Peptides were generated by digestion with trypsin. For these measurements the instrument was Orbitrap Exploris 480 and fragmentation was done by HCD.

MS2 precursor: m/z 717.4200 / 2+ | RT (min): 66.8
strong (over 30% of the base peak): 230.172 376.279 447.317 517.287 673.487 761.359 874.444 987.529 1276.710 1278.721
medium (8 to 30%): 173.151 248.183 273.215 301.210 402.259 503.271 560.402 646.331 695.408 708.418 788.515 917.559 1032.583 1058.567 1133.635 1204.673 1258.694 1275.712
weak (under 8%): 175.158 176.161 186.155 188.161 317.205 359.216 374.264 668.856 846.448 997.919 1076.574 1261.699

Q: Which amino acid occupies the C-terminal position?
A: Lysine, i.e. K.

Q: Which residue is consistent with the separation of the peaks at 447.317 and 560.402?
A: With a residue mass of 113.084, leucine or isoleucine (L/I) matches the gap of 113.085.

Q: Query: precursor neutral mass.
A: From (m/z − 1.00728) × 2 we get 1432.825 Da.

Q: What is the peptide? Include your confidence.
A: (tmt)-ATDEDILAK(tmt)
Conf.: 99%

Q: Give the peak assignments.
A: 376.279 [y1], 447.317 [y2], 560.402 [y3], 673.487 [y4], 788.515 [y5], 917.559 [y6], 1032.583 [y7], 1133.635 [y8], 301.210 [b1], 402.259 [b2], 517.287 [b3], 646.331 [b4], 761.359 [b5], 874.444 [b6], 987.529 [b7], 1058.567 [b8], 273.215 [a1], 374.264 [a2], 846.448 [a6], 708.418 [p-H2O++], 230.172 [whole tag]

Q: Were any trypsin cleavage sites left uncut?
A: Missed cleavages: none.

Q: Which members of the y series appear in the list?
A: y1, y2, y3, y4, y5, y6, y7 and y8.

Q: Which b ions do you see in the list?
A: b1, b2, b3, b4, b5, b6, b7 and b8.